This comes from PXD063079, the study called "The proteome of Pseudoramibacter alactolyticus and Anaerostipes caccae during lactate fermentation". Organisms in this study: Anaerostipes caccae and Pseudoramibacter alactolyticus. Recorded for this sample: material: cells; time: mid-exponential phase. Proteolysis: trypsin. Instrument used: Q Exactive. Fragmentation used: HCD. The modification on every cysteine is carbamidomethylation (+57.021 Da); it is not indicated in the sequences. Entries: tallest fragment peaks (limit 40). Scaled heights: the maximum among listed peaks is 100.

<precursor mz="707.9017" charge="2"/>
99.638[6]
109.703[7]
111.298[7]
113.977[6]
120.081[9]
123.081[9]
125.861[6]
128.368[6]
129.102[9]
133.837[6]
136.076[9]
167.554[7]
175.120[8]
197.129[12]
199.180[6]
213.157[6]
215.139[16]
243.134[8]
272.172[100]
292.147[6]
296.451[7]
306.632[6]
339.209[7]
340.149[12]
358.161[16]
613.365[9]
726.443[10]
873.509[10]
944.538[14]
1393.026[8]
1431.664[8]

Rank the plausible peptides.
EIDLAFLLLDPR
Confidence in the match: very strong, 99%
Could also be: n/a

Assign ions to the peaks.
175.12 is y1, 272.17 is y2, 613.37 is y5, 726.44 is y6, 873.51 is y7, 944.54 is y8, 243.13 is b2, 358.16 is b3, 340.15 is b3-H2O, 215.14 is a2, 120.08 is imm(F)

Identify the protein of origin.
Metal-dependent hydrolase (ANACAC_00454, B0MA80, Anaerostipes caccae), residues 154 to 165.

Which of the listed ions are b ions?
b2 and b3.

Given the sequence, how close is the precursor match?
The computed m/z is 707.9007; the error is therefore +1.5 ppm.